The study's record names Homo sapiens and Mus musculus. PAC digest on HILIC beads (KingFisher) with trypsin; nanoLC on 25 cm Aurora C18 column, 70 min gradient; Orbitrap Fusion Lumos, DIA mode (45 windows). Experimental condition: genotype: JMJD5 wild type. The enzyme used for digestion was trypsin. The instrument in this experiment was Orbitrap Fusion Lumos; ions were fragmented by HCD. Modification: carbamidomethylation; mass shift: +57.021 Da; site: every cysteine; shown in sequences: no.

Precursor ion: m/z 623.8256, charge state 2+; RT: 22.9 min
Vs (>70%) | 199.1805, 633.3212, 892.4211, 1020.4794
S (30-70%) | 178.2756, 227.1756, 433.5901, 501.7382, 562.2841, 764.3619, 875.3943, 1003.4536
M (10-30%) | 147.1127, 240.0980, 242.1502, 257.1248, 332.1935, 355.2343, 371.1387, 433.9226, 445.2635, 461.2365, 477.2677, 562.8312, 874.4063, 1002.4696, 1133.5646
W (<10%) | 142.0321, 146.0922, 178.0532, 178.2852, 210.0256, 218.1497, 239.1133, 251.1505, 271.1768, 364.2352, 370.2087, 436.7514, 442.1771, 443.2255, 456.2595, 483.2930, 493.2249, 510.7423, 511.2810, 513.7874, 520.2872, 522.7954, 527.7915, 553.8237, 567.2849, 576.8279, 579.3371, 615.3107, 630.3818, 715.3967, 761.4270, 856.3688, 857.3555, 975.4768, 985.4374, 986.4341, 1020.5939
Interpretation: IIQQMATENAK, probability 0.99
Modifications: none
Elemental formula: C52H91N15O18S
Theoretical neutral mass: 1245.6387 Da
Error: -1.7 ppm
Share of listed intensity explained: 71%
Protein match: DNA polymerase theta (POLQ, O75417)
Location: 1331-1341
Explained peaks:
147.1127 → y1
199.1805 → a2
218.1497 → y2
227.1756 → b2
242.1502 → int(IQ)
257.1248 → int(QQ)
332.1935 → y3
355.2343 → b3
370.2087 → int(IQQ)
443.2255 → y4-H2O
461.2365 → y4
483.2930 → b4
501.7382 → y9-H2O²⁺
510.7423 → y9²⁺
562.2841 → y5
567.2849 → y10²⁺
615.3107 → parent-NH3²⁺
633.3212 → y6
764.3619 → y7
874.4063 → y8-H2O
875.3943 → y8-NH3
892.4211 → y8
1002.4696 → y9-H2O
1003.4536 → y9-NH3
1020.4794 → y9
1133.5646 → y10